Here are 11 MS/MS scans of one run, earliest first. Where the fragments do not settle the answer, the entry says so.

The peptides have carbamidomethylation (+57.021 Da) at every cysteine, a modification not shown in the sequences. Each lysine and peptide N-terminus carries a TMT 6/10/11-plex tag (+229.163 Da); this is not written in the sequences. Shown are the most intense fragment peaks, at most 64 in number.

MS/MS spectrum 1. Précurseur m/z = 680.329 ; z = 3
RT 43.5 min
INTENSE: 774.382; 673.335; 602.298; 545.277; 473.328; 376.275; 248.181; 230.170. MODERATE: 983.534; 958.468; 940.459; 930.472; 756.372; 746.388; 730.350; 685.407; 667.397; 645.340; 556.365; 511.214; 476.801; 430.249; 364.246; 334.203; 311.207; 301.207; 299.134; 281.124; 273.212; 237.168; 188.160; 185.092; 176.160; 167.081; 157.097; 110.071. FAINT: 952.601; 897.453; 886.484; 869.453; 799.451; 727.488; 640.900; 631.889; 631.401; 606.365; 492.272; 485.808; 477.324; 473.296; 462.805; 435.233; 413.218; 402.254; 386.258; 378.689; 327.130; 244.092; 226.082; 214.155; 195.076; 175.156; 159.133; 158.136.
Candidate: AEDGATPSPSNET(ph)PK (confidence 99%)
Molecular formula: C77[13C]8H138N19[15N]2O34P
Monoisotopic mass: 2037.9662 Da
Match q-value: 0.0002
Neutral mass: 2037.965 Da
Residues whose order the peaks leave open: P7-S8, P9-T13
Fragment ions:
376.28: y1
473.33: y2
237.17: y2 2+
301.21: b1
430.25: b2
545.28: b3
602.30: b4
673.34: b5
774.38: b6
958.47: b8
556.37: y3-H3PO4
685.41: y4-H3PO4
799.45: y5-H3PO4
886.48: y6-H3PO4
983.53: y7-H3PO4
492.27: y7-H3PO4 2+
756.37: b6-H2O
940.46: b8-H2O
273.21: a1
402.25: a2
645.34: a5
746.39: a6
930.47: a8
157.10: internal-PS-CO
167.08: internal-PS-H2O
185.09: internal-PS
226.08: internal-NE-H2O
244.09: internal-NE
281.12: internal-PSN-H2O
299.13: internal-PSN
230.17: intact tag

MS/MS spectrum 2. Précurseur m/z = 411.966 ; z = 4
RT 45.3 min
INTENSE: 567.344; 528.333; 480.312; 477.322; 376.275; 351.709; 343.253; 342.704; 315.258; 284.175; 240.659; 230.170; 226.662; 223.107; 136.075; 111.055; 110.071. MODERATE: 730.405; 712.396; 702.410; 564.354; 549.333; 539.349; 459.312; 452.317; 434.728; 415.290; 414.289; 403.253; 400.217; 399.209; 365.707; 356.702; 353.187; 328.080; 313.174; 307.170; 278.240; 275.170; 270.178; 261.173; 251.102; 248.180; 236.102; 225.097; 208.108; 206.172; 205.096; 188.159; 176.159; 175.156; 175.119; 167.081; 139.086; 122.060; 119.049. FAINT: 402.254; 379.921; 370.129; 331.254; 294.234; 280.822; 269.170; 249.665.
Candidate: LHSYS(ph)SPSTK (confidence 65%); else LHSYSS(ph)PSTK (confidence 35%)
Too few site-determining ions to place the modification firmly.
Neutral mass: 1643.835 Da
Fragment ions (best match):
376.28: y1
477.32: y2
564.35: y3
343.25: b1
480.31: b2
240.66: b2 2+
567.34: b3
284.18: b3 2+
730.41: b4
365.71: b4 2+
459.31: y2-H2O
549.33: b3-H2O
275.17: b3-H2O 2+
712.40: b4-H2O
356.70: b4-H2O 2+
400.22: b5-H3PO4 2+
315.26: a1
452.32: a2
539.35: a3
702.41: a4
223.11: internal-SY-CO
225.10: internal-HS
251.10: internal-SY
110.07: Imm-H
136.08: Imm-Y
230.17: intact tag

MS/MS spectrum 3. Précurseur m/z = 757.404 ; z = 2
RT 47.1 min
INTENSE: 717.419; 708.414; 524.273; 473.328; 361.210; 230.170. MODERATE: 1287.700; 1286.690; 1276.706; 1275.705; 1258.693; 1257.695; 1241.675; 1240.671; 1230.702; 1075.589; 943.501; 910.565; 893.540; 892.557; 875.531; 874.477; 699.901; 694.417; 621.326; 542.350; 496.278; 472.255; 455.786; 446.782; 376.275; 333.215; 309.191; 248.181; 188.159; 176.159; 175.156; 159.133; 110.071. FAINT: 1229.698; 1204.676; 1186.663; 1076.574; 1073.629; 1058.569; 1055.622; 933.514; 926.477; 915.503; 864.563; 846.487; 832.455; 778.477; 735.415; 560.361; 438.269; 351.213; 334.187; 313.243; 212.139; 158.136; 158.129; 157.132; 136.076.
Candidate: MYPPRS(ph)PK (confidence 99%)
Molecular formula: C60[13C]8H111N14[15N]2O18PS
Monoisotopic mass: 1512.7930 Da
Neutral mass: 1512.793 Da
Residues whose order the peaks leave open: P4-R5
Fragment ions:
376.28: y1
473.33: y2
361.21: b1
524.27: b2
621.33: b3
874.48: b5
542.35: y3-H3PO4
892.56: y6-H3PO4
446.78: y6-H3PO4 2+
1055.62: y7-H3PO4
943.50: b6-H3PO4
472.26: b6-H3PO4 2+
333.22: a1
496.28: a2
846.49: a5
708.41: precursor-H3PO4 2+
351.21: internal-PPR
136.08: Imm-Y
230.17: intact tag

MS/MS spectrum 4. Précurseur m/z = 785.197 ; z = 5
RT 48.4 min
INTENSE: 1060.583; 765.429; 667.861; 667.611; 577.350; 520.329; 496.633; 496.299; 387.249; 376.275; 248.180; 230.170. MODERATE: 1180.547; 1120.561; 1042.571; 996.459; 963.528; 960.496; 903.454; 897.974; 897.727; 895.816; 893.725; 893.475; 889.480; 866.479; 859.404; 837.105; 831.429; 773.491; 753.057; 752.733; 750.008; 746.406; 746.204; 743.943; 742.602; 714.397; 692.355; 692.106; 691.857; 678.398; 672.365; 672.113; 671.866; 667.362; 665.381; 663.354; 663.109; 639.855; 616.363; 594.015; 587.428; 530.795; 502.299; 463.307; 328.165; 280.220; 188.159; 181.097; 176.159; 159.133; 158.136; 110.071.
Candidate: KADTEGKS(ph)PSHSSSNRPFT(ph)PPTSTGGSK (confidence 25%); else KADTEGKS(ph)PSHS(ph)SSNRPFTPPTSTGGSK (confidence 15%); else KADTEGKS(ph)PS(ph)HSSSNRPFTPPTSTGGSK (confidence 15%); else KADTEGKS(ph)PSHSS(ph)SNRPFTPPTSTGGSK (confidence 15%)
Too few site-determining ions to place the modification firmly.
Neutral mass: 3920.949 Da
Fragment ions (best match):
376.28: y1
463.31: y2
520.33: y3
577.35: y4
678.40: y5
765.43: y6
866.48: y7
963.53: y8
587.43: b1
773.49: b3
387.25: b3 2+
502.30: b5 2+
1042.57: y9-H2O
1120.56: y20-H3PO4 2+
743.94: b8-H3PO4 2+
110.07: Imm-H
230.17: intact tag

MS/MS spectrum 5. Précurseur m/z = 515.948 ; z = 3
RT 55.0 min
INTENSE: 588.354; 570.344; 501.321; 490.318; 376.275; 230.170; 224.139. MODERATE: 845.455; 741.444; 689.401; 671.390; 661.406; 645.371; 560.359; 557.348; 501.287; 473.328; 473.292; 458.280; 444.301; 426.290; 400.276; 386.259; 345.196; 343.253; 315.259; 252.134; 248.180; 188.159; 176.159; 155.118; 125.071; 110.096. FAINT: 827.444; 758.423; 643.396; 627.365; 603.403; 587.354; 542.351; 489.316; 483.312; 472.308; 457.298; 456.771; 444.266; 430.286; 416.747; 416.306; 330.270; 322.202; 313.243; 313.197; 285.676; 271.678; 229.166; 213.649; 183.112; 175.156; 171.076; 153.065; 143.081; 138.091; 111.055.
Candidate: LTGSTS(ph)SLNK (confidence 50%); else LTGSTSS(ph)LNK (confidence 45%)
Too few site-determining ions to place the modification firmly.
Neutral mass: 1544.822 Da
Fragment ions (best match):
376.28: y1
490.32: y2
603.40: y3
343.25: b1
444.30: b2
501.32: b3
588.35: b4
689.40: b5
472.31: y2-H2O
473.29: y2-NH3
426.29: b2-H2O
483.31: b3-H2O
570.34: b4-H2O
671.39: b5-H2O
758.42: b6-H3PO4
845.46: b7-H3PO4
315.26: a1
416.31: a2
473.33: a3
560.36: a4
661.41: a5
230.17: intact tag

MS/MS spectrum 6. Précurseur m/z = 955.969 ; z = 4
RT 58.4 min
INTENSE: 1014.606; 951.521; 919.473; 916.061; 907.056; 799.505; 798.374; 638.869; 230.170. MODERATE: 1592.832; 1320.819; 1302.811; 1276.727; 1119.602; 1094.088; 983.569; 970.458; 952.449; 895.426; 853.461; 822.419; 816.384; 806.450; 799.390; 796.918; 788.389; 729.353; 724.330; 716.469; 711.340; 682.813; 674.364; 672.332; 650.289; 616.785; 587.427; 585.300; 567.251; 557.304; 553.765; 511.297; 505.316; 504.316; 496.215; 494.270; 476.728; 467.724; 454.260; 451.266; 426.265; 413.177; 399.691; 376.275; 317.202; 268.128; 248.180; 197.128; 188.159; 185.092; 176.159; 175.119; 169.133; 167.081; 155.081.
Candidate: SHMSGS(ph)PGPGGSNTAPSTPVIGGSDKPGMEEK (confidence 95%); else SHMSGSPGPGGS(ph)NTAPSTPVIGGSDKPGMEEK (confidence 5%)
Too few site-determining ions to place the modification firmly.
Molecular formula: C149[13C]12H262N40[15N]3O57PS2
Monoisotopic mass: 3819.8417 Da
Neutral mass: 3819.847 Da
Residues whose order the peaks leave open: S6-A15, P16-T18, P19-V20, G22-D25, G28-E30
Fragment ions (best match):
376.28: y1
505.32: y2
822.42: y5
919.47: y6
1276.73: y7
638.87: y7 2+
1592.83: y11
796.92: y11 2+
853.46: y12 2+
951.52: y14 2+
1094.09: y17 2+
317.20: b1
454.26: b2
585.30: b3
672.33: b4
729.35: b5
711.34: b5-H2O
798.37: b6-H3PO4
399.69: b6-H3PO4 2+
895.43: b7-H3PO4
952.45: b8-H3PO4
476.73: b8-H3PO4 2+
553.77: b10-H3PO4 2+
682.81: b13-H3PO4 2+
426.27: a2
557.30: a3
155.08: internal-PG
167.08: internal-PS-H2O
169.13: internal-PV-CO
185.09: internal-PS
197.13: internal-PV
413.18: internal-PGGSN
230.17: intact tag

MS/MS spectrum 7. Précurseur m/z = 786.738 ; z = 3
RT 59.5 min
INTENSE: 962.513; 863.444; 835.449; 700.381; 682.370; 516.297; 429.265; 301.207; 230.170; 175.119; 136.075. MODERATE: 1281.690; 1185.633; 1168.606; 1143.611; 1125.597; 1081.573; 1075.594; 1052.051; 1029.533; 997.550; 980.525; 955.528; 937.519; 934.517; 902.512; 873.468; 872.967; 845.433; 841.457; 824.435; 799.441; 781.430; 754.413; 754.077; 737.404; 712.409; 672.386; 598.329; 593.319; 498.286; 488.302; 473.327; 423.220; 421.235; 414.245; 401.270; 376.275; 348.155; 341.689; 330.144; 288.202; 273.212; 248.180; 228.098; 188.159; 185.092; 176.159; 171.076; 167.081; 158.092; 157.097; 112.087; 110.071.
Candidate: AQSPSYVISTGVSPSRGS(ph)LR (confidence 65%); else AQSPSYVISTGVS(ph)PSRGSLR (confidence 20%); else AQSPSYVISTGVSPS(ph)RGSLR (confidence 10%)
Too few site-determining ions to place the modification firmly.
Neutral mass: 2357.192 Da
Fragment ions (best match):
175.12: y1
288.20: y2
301.21: b1
429.27: b2
516.30: b3
700.38: b5
863.44: b6
962.51: b7
1075.59: b8
158.09: y1-NH3
414.25: y4-H3PO4
841.46: y8-H3PO4
421.24: y8-H3PO4 2+
997.55: y10-H3PO4
1185.63: y12-H3PO4
593.32: y12-H3PO4 2+
824.44: y16-H3PO4 2+
872.97: y17-H3PO4 2+
498.29: b3-H2O
682.37: b5-H2O
845.43: b6-H2O
273.21: a1
401.27: a2
488.30: a3
672.39: a5
835.45: a6
934.52: a7
754.08: precursor-H3PO4 3+
157.10: internal-GV
167.08: internal-SP-H2O
185.09: internal-SP
330.14: internal-PSY-H2O
348.16: internal-PSY
112.09: Imm-R-NH3
136.08: Imm-Y
230.17: intact tag
754.41: precursor-H3PO4 3+ isotope
873.47: y17-H3PO4 2+ isotope

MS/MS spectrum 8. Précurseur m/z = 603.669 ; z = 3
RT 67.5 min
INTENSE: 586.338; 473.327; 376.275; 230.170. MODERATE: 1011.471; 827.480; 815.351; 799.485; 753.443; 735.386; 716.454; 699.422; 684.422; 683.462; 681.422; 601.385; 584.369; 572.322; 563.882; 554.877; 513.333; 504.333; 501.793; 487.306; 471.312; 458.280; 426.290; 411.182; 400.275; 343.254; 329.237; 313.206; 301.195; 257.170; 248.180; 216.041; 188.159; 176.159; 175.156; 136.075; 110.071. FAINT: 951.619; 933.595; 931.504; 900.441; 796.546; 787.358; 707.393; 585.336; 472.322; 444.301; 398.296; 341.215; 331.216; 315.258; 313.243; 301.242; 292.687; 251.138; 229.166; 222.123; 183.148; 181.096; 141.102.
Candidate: VAADLQLST(ph)PQK (confidence 75%); else VAADLQLS(ph)TPQK (confidence 20%)
Too few site-determining ions to place the modification firmly.
Neutral mass: 1807.985 Da
Fragment ions (best match):
376.28: y1
504.33: y2
601.39: y3
301.20: y3 2+
329.24: b1
400.28: b2
471.31: b3
586.34: b4
699.42: b5
827.48: b6
487.31: y2-NH3
684.42: y4-H3PO4
301.24: a1
799.49: a6
230.17: intact tag

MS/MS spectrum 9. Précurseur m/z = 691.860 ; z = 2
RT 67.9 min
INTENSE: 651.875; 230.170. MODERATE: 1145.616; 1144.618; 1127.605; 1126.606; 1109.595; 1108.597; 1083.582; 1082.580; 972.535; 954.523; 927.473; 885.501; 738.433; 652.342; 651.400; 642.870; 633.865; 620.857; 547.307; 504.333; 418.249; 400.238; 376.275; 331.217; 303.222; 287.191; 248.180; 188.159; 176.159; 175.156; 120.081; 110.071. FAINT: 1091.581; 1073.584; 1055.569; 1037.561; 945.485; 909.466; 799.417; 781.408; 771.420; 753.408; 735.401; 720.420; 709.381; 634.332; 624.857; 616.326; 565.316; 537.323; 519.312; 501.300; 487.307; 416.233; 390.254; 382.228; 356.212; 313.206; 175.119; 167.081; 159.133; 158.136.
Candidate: TS(ph)FSFQK (confidence 55%); else TSFS(ph)FQK (confidence 40%)
Too few site-determining ions to place the modification firmly.
Neutral mass: 1381.705 Da
Fragment ions (best match):
376.28: y1
504.33: y2
651.40: y3
738.43: y4
885.50: y5
331.22: b1
487.31: y2-NH3
720.42: y4-H2O
954.52: y6-H3PO4
400.24: b2-H3PO4
547.31: b3-H3PO4
634.33: b4-H3PO4
781.41: b5-H3PO4
909.47: b6-H3PO4
303.22: a1
642.87: precursor-H3PO4 2+
120.08: Imm-F
230.17: intact tag

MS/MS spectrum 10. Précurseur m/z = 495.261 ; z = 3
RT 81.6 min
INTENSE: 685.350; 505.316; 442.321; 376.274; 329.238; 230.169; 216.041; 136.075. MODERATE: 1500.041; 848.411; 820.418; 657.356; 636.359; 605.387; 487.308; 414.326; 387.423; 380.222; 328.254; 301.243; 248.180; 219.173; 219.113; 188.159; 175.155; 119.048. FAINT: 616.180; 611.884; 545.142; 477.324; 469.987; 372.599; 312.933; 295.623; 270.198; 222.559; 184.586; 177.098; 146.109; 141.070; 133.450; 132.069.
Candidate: VLY(ph)YMEK (confidence 85%); else VLYY(ph)MEK (confidence 15%)
Too few site-determining ions to place the modification firmly.
Molecular formula: C61[13C]8H109N10[15N]2O19PS
Monoisotopic mass: 1482.7599 Da
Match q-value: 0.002
Neutral mass: 1482.761 Da
Residues whose order the peaks leave open: none
Fragment ions (best match):
376.27: y1
505.32: y2
636.36: y3
329.24: b1
442.32: b2
685.35: b3
848.41: b4
487.31: y2-H2O
301.24: a1
414.33: a2
657.36: a3
820.42: a4
136.08: Imm-Y
216.04: Imm-Y(ph)
230.17: intact tag

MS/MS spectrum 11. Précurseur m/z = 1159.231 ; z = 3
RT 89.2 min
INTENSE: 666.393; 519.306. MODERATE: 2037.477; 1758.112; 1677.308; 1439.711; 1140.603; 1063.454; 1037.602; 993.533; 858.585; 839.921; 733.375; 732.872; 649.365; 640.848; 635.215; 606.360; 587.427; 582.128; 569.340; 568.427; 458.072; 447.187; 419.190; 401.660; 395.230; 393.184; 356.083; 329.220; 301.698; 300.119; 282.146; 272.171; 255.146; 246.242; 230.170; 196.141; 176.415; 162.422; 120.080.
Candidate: KTSFDQDS(ph)DVDIFPSDFPTEPPSLPR (confidence 90%)
Molecular formula: C147[13C]8H234N33[15N]2O53P
Monoisotopic mass: 3474.6638 Da
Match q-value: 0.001
Neutral mass: 3474.671 Da
Residues whose order the peaks leave open: T2-D5, Q6-D7, S8-F13, P14-D16, P18-E20, P22-L24, P25-R26
Fragment ions:
272.17: y2
569.34: y5
666.39: y6
993.53: y9
1140.60: y10
1439.71: y13
587.43: b1
1037.60: b5
519.31: b5 2+
640.85: b7 2+
255.15: y2-NH3
649.37: y6-NH3
732.87: b9-H3PO4 2+
839.92: b11-H3PO4 2+
282.15: internal-PPS
300.12: internal-PSD
395.23: internal-PPSL
447.19: internal-FPSD
120.08: Imm-F
230.17: intact tag
733.38: b9-H3PO4 2+ isotope

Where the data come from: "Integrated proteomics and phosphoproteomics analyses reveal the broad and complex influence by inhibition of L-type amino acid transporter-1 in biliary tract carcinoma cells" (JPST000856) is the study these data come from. The sample is from Homo sapiens. Cleaved with trypsin. The mass spectrometer used for acquisition was Q Exactive.